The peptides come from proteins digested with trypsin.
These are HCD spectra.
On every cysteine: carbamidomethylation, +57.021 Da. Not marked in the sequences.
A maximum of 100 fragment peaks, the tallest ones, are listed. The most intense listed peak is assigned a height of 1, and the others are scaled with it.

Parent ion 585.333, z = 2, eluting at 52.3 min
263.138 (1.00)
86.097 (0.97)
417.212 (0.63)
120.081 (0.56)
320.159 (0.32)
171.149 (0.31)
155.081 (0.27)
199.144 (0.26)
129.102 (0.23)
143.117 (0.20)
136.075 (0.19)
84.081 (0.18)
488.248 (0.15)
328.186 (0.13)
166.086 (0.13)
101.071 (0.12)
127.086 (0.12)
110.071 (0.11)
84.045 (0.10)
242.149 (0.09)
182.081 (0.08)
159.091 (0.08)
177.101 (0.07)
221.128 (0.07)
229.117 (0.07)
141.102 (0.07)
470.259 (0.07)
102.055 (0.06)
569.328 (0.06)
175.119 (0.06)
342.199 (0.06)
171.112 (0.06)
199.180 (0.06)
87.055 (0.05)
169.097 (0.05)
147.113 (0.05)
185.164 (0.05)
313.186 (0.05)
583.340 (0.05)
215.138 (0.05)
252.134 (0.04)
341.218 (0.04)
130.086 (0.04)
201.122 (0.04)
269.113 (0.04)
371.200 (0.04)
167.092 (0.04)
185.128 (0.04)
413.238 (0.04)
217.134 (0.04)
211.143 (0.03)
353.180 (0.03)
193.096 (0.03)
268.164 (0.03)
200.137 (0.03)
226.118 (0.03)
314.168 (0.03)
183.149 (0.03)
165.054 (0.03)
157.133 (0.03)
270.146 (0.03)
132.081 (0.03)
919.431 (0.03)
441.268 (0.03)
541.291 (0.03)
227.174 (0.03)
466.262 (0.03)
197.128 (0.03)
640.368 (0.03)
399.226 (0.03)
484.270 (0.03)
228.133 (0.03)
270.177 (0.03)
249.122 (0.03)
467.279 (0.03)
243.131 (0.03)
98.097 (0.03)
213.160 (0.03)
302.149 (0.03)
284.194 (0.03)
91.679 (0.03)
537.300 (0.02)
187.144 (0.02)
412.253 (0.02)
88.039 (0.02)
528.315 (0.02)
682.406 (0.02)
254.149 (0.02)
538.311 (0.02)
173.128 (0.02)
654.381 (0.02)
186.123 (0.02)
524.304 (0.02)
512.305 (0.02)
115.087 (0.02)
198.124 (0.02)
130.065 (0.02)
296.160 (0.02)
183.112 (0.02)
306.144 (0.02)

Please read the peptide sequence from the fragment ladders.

Given a precursor m/z of 585.333 and a charge of 2+, the neutral mass equals 1168.651 Da.

y fragments, read from the C-terminus, starting with one water and one proton (19.018):
y1 166.086: +147.068 = F
y2 263.138: +97.052 = P
y3 320.159: +57.021 = G
y4 417.212: +97.053 = P
y5 488.248: +71.036 = A
End of the y ladder to MH+: 681.41 = a stretch of undetermined residues

Start at 1.007 (a proton) and follow the b series from the N-terminus:
b2 199.144: +198.137 = tentatively V + V
b3 328.186: +129.042 = E
b4 441.268: +113.082 = L/I
b5 512.305: +71.037 = A
b6 569.328: +57.023 = G
b7 682.406: +113.078 = L/I

These steps get as far as (198.137 Da)ELAGLAPGPF, leaving the gaps open. I and L are not distinguished.

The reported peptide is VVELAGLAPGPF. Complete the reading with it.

Gap 198.137 -> VV (198.137)
Peptide mass: 1168.649 Da (calculated).

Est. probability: 99%
Peak labels:
mz,ion
84.045,imm E-H2O
86.097,imm L/I
102.055,imm E
120.081,imm F
127.086,int PG-CO
141.102,int AP-CO
143.117,int GL-CO
155.081,int PG
157.133,int LA-CO
166.086,y1
169.097,int AP
171.112,int GL
171.149,a2
185.128,int LA
199.144,b2
201.122,int VE-CO
215.138,int EL-CO
226.118,int APG
229.117,int VE
242.149,int LAG
243.131,int EL
252.134,int PGP
263.138,y2
296.160,int ELA-H2O
302.149,y3-H2O
313.186,int AGLA
314.168,int ELA
320.159,y3
328.186,b3
342.199,int VEL
413.238,int VELA
417.212,y4
441.268,b4
488.248,y5
512.305,b5
569.328,b6
682.406,b7